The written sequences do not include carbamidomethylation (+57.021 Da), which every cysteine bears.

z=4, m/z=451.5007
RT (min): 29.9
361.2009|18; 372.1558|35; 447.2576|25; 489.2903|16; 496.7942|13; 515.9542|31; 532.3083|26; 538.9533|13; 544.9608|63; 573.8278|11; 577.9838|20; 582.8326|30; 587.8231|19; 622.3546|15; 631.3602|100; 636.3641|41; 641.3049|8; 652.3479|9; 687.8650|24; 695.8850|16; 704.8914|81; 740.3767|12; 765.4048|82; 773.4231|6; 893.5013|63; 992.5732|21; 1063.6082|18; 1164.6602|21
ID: AVSHFPTAVKEFKWR
Chance of being right: 99%
Calculated monoisotopic mass: 1801.9628 Da
Error: +6.0 ppm
Backbone bonds with an ion: 13 of 14
Labelled peaks:
- 361.20: y(2)
- 489.29: y(3)
- 636.36: y(4)
- 765.40: y(5)
- 893.50: y(6)
- 447.26: y(6)^2
- 992.57: y(7)
- 496.79: y(7)^2
- 1063.61: y(8)
- 532.31: y(8)^2
- 1164.66: y(9)
- 582.83: y(9)^2
- 631.36: y(10)^2
- 704.89: y(11)^2
- 773.42: y(12)^2
- 515.95: y(12)^3
- 544.96: y(13)^3
- 577.98: y(14)^3
- 740.38: b(7)
- 573.83: y(9)-H2O^2
- 622.35: y(10)-H2O^2
- 695.89: y(11)-H2O^2

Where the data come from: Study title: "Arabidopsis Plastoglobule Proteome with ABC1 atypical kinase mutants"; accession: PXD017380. Species sampled: Arabidopsis thaliana. Experimental condition: strain: Col-0; time: 2.5 weeks growth; medium: soil, 16 hour photoperiod. For digestion, trypsin was used. Acquisition was done on Q Exactive.